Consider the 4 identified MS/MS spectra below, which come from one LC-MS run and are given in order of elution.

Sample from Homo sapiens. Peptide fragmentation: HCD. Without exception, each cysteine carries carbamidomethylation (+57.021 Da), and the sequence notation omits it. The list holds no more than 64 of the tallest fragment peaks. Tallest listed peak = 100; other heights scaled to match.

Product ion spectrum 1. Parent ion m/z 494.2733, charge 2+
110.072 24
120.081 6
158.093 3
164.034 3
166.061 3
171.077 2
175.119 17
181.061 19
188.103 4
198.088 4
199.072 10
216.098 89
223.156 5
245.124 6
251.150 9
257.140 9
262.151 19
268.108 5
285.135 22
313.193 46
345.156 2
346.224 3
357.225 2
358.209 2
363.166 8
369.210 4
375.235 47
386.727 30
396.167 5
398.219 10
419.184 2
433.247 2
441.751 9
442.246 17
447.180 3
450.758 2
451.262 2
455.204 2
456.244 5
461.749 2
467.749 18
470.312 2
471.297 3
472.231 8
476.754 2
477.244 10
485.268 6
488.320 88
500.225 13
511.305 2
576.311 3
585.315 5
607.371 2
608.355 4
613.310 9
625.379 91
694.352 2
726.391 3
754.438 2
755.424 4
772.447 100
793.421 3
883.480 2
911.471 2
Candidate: SQFHLLSR 99%
Molecular formula: C44H70N14O12
Ion assignments: 175.119 y_1+ +R, 262.151 y_2+ +S, 375.235 y_3+ +L, 488.320 y_4+ +L, 625.379 y_5+ +H, 313.193 y_5++, 772.447 y_6+ +F, 386.727 y_6++, 450.758 y_7++ +Q, 216.098 b_2+ +SQ, 363.166 b_3+ +F, 500.225 b_4+ +H, 613.310 b_5+ +L, 726.391 b_6+ +L, 158.093 y_1-NH3+, 245.124 y_2-NH3+, 357.225 y_3-H2O+, 358.209 y_3-NH3+, 470.312 y_4-H2O+, 471.297 y_4-NH3+, 607.371 y_5-H2O+, 608.355 y_5-NH3+, 754.438 y_6-H2O+, 755.424 y_6-NH3+, 883.480 y_7-NH3+, 441.751 y_7-H2O++, 442.246 y_7-NH3++, 198.088 b_2-H2O+, 199.072 b_2-NH3+, 345.156 b_3-H2O+, 188.103 a_2+, 472.231 a_4+, 585.315 a_5+, 485.268 parent-H2O++, 223.156 HL-CO internal, 251.150 HL internal, 257.140 FH-CO internal, 285.135 FH internal, 398.219 FHL internal, 511.305 FHLL internal, 110.072 immonium H, 120.081 immonium F

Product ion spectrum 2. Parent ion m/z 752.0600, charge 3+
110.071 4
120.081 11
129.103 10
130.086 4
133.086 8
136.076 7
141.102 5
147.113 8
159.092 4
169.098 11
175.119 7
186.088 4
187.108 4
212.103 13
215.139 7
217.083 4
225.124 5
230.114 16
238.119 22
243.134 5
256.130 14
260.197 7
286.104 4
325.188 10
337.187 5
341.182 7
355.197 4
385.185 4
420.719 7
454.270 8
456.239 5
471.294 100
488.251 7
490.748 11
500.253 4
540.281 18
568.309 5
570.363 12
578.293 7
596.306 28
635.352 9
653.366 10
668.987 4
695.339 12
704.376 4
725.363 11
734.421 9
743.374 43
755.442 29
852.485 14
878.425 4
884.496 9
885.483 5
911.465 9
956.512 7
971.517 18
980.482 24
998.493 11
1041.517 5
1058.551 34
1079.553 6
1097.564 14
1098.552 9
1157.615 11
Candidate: PASPSGVFPASVVSSEGQVPNLK 99%
Molecular formula: C100H160N26O33
Ion assignments: 147.113 y_1+ +K, 260.197 y_2+ +L, 471.294 y_4+ +PN, 570.363 y_5+ +V, 755.442 y_7+ +GQ, 971.517 y_9+ +SE, 1058.551 y_10+ +S, 1157.615 y_11+ +V, 169.098 b_2+ +PA, 256.130 b_3+ +S, 596.306 b_7+, 743.374 b_8+ +F, 911.465 b_10+ +PA, 998.493 b_11+ +S, 1097.564 b_12+ +V, 129.103 y_1-H2O+, 130.086 y_1-NH3+, 454.270 y_4-NH3+, 1041.517 y_10-NH3+, 238.119 b_3-H2O+, 578.293 b_7-H2O+, 725.363 b_8-H2O+, 980.482 b_11-H2O+, 1079.553 b_12-H2O+, 141.102 a_2+, 568.309 a_7+, 186.088 GQ internal, 187.108 SV internal, 212.103 PN internal, 217.083 SE internal, 325.188 QVP internal, 341.182 PSGV internal, 355.197 PASV internal, 488.251 PSGVF internal, 120.081 immonium F

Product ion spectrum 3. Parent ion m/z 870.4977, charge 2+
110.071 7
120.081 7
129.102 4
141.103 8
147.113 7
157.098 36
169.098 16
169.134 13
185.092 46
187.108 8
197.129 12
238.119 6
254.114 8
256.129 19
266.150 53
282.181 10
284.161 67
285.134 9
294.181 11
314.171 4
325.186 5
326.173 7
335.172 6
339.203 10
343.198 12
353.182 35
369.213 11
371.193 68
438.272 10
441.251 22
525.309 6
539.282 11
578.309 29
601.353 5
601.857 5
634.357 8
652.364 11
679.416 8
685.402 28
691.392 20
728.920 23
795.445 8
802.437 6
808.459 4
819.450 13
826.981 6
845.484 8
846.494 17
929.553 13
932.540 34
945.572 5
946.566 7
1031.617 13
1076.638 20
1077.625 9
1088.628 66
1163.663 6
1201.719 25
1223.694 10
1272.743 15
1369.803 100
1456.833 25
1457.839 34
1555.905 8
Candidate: SPVSPALGVLQLHFFK 99%
Molecular formula: C84H130N20O20
Ion assignments: 147.113 y_1+ +K, 294.181 y_2+ +F, 441.251 y_3+ +F, 578.309 y_4+ +H, 691.392 y_5+ +L, 819.450 y_6+ +Q, 932.540 y_7+ +L, 1031.617 y_8+ +V, 1088.628 y_9+ +G, 1201.719 y_10+ +L, 601.353 y_10++, 1272.743 y_11+ +A, 1369.803 y_12+ +P, 685.402 y_12++, 1456.833 y_13+ +S, 728.920 y_13++, 1555.905 y_14+ +V, 826.981 y_15++ +P, 185.092 b_2+ +SP, 284.161 b_3+ +V, 371.193 b_4+ +S, 539.282 b_6+ +PA, 652.364 b_7+ +L, 808.459 b_9+ +GV, 129.102 y_1-H2O+, 266.150 b_3-H2O+, 353.182 b_4-H2O+, 634.357 b_7-H2O+, 157.098 a_2+, 343.198 a_4+, 141.103 PA-CO internal, 169.098 PA internal, 169.134 PV-CO internal, 187.108 VS internal, 197.129 PV internal, 238.119 SPA-H2O internal, 256.129 SPA internal, 282.181 PAL internal, 285.134 HF internal, 339.203 PALG internal, 369.213 SPAL internal, 438.272 PALGV internal, 110.071 immonium H, 120.081 immonium F, 601.857 y_10++ iso1, 1457.839 y_13+ iso1

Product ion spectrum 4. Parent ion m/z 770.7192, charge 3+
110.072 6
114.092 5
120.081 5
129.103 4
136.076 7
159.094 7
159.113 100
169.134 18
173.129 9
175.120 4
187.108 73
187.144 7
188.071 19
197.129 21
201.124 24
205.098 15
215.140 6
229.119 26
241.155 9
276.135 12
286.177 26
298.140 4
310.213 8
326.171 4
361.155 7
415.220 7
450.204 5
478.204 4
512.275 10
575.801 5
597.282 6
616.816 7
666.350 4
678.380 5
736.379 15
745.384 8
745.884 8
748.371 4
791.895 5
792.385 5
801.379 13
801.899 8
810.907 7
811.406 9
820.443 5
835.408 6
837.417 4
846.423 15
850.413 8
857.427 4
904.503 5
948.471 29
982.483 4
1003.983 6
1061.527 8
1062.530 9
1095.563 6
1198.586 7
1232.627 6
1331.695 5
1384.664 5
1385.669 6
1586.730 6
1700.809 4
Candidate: SVVEPVLSDWHFLHVGTMAW 99%
Molecular formula: C109H156N26O28S
Ion assignments: 205.098 y_1+ +W, 276.135 y_2+ +A, 801.379 y_7+, 1061.527 y_9+ +FL, 1198.586 y_10+ +H, 1384.664 y_11+ +W, 1586.730 y_13+ +SD, 850.413 y_14++ +L, 948.471 y_16++ +PV, 1062.530 y_18++ +VE, 187.108 b_2+ +SV, 286.177 b_3+ +V, 415.220 b_4+ +E, 512.275 b_5+ +P, 1003.983 y_17-H2O++, 159.113 a_2+, 169.134 PV-CO internal, 173.129 LS-CO internal, 197.129 PV internal, 201.124 LS internal, 229.119 VE internal, 310.213 PVL internal, 326.171 VEP internal, 361.155 GTMA internal, 110.072 immonium H, 120.081 immonium F, 159.094 immonium W, 1385.669 y_11+ iso1